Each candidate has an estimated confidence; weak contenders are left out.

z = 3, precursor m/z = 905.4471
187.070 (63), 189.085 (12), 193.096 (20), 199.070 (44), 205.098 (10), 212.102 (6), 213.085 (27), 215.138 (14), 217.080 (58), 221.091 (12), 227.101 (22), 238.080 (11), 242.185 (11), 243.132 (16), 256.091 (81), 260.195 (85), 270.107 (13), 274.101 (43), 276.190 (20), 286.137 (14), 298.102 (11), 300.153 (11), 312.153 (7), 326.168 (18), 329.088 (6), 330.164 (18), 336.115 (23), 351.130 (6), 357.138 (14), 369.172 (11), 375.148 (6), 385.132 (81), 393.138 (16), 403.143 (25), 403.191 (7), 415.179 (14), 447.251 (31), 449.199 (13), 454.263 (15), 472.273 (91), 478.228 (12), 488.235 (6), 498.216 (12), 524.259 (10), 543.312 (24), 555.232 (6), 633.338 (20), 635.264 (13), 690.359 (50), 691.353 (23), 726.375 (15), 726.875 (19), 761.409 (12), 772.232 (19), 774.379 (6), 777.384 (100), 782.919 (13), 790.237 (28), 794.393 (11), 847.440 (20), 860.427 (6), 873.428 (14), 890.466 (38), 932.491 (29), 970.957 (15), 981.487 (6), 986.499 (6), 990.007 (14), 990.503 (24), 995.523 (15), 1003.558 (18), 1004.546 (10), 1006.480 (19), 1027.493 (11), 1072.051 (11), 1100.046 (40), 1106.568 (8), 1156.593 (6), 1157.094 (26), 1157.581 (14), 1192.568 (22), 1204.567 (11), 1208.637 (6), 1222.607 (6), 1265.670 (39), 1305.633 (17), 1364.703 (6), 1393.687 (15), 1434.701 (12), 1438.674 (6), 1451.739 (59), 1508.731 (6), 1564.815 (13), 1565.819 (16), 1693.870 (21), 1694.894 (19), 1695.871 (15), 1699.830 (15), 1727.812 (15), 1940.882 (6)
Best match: DASELGYDGIEIWGGRPHAFAPDLK
How sure: near certain
Modifications: none; Formula: C123H180N32O38; Calculated mass: 2713.3136 Da; Explained intensity: 62%; Cleavages seen: 16 of 24; Precursor neutral mass: 2713.319 Da; Order not shown by the fragments: D1-A2, G6-Y7, G9-I10, G15-R16, P17-H18, A19-F20, P22-D23, L24-K25
Peak labels: 260.195 y2 | 472.273 y4 | 543.312 y5 | 761.409 y7 | 995.523 y9 | 1208.637 y11 | 1265.670 y12 | 633.338 y12^2 | 1451.739 y13 | 726.375 y13^2 | 1564.815 y14 | 782.919 y14^2 | 1693.870 y15 | 847.440 y15^2 | 932.491 y17^2 | 990.007 y18^2 | 1100.046 y20^2 | 1156.593 y21^2 | 187.070 b2 | 274.101 b3 | 403.143 b4 | 242.185 y2-18 | 454.263 y4-18 | 1434.701 y13-17 | 981.487 y18-17^2 | 256.091 b3-18 | 385.132 b4-18 | 498.216 b5-18 | 555.232 b6-18 | 375.148 a4 | 189.085 int. SE-28 | 193.096 int. GY-28 | 199.070 int. SE-18 | 213.085 int. PD | 215.138 int. EL-28 | 217.080 int. SE | 221.091 int. GY | 243.132 int. EL | 286.137 int. DGI | 300.153 int. ELG | 312.153 int. SEL-18 | 326.168 int. PDL | 330.164 int. SEL | 336.115 int. GYD | 393.138 int. GYDG | 415.179 int. DGIE | 449.199 int. LGYD | 524.259 int. PHAFA | 726.875 y13^2 13C | 990.503 y18^2 13C | 1565.819 y14 13C

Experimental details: Protease: trypsin. Spectra were acquired by HCD fragmentation.